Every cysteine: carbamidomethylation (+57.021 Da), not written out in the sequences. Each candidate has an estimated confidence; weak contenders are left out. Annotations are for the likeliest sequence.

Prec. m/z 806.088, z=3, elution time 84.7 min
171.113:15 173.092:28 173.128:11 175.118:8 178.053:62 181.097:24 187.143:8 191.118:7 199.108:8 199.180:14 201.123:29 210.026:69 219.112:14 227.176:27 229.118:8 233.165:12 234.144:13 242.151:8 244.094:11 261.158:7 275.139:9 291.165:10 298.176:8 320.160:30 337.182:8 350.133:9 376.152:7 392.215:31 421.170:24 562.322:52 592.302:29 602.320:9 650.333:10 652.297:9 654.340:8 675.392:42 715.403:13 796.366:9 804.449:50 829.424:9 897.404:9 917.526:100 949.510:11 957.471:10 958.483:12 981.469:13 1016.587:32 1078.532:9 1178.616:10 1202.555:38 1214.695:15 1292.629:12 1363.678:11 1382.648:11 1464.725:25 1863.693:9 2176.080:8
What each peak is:
ion	m/z
y2 +SK	234.144
y3 +G	291.165
y4 +T	392.215
y6 +GI	562.322
y7 +L	675.392
y8 +E	804.449
y9 +L	917.526
y10 +V	1016.587
y12 +PT	1214.695
b2 +IL	227.176
b5 +LM(ox)D	602.320
b6 +L	715.403
b8 +NE	958.483
b10 +ED	1202.555
b12-18	1382.648
a2	199.180
int. LG	171.113
int. TV-28	173.128
int. PT-18	181.097
int. PT	199.108
int. TV	201.123
int. DL	229.118
int. NE	244.094
int. PTV	298.176
int. LM(ox)D	376.152
Sequence: ILLM(ox)DLNEEDPTVLELGITGSK - 99%
Modified residues: oxidation on M4; Chemical formula: C105H178N24O38S; Calculated mass: 2415.2455 Da; Explained intensity: 54%; Backbone bonds with an ion: 13 of 21; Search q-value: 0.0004; Source protein: Serum paraoxonase/arylesterase 1 (PON1, P27169); Position in protein: 85-106; Species: Homo sapiens

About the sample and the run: The biological source of the sample is Homo sapiens. Sample conditions: material: depleted plasma; time: baseline; treatment: none (pre-treatment); clinical group: axial spondyloarthritis, responder. The peptides result from digestion with trypsin. MS instrument: Q Exactive HF.